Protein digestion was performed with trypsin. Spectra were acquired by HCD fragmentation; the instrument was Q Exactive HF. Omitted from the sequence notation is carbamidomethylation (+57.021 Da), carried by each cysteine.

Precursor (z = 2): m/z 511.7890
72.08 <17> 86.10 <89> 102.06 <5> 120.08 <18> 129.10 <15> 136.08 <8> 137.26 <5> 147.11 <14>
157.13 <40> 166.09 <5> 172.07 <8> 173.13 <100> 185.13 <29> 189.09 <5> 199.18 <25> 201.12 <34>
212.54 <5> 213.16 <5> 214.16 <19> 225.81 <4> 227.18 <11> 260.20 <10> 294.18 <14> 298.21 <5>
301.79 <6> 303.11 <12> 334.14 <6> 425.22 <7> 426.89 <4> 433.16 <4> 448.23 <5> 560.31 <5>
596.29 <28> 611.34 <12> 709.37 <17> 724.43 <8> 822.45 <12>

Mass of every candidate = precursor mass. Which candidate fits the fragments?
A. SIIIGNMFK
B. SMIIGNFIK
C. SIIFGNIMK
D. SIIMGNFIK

Answer: A, SIIIGNMFK.

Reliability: high
Peaks accounted for:
Imm-L/I: 86.10
Imm-F: 120.08
y1-H2O: 129.10
y1: 147.11
internal GN: 172.07
a2: 173.13
internal II-CO: 199.18
b2: 201.12
internal II: 227.18
y2: 294.18
internal GNM: 303.11
y3: 425.22
y5: 596.29
y6: 709.37
y7: 822.45